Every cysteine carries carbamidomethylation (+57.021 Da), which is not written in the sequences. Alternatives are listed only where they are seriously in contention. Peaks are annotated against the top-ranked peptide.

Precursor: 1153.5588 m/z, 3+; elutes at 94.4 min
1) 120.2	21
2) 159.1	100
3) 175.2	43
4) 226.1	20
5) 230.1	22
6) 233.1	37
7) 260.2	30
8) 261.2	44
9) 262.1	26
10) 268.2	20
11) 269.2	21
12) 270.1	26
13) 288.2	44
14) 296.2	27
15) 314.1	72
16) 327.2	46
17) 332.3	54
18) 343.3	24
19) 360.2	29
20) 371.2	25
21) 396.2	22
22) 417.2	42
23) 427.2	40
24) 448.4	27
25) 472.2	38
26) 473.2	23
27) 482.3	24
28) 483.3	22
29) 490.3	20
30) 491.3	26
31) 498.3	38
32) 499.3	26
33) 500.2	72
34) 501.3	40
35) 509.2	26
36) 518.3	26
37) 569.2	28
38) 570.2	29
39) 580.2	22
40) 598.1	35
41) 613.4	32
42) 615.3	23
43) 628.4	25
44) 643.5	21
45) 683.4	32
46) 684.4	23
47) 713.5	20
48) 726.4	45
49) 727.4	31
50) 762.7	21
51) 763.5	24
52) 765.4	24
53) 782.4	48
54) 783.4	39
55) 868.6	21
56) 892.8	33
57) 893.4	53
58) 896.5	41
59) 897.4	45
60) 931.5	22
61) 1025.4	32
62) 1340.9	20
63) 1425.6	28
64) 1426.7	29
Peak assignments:
y1: 175.2
y3: 427.2
y4: 498.3
y5: 569.2
y6: 683.4
y7: 782.4
y8: 897.4
y9: 1025.4
y11++: 628.4
y13: 1425.6
y13++: 713.5
y16++: 892.8
y26++: 1340.9
b3: 332.3
b4: 518.3
y7-NH3: 765.4
b3-H2O: 314.1
b4-H2O: 500.2
a4: 490.3
F immonium: 120.2
W immonium: 159.1
y13 iso1: 1426.7
Peptide call: ETTWFNPGATSLAQGLPYVGLTEQDVNAAHDR [firm, 99%]
Mods: none
Elemental formula: C152H228N42O51
Monoisotopic mass: 3457.6539 Da
Matched intensity: 41%
Residues the ladder does not order: E1-T3, F5-N6, P7-L16, P17-V19, G20-L21, T22-E23, H30-D31

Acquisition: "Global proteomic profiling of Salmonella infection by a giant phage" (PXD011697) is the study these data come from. Organism(s): Salmonella phage SPN3US. Conditions of this sample: material: cells; medium: M9CA medium with glucose. Cleavage enzyme: trypsin. Measured on Orbitrap Fusion Lumos. Fragments were measured at unit resolution, so match them within 0.5 m/z.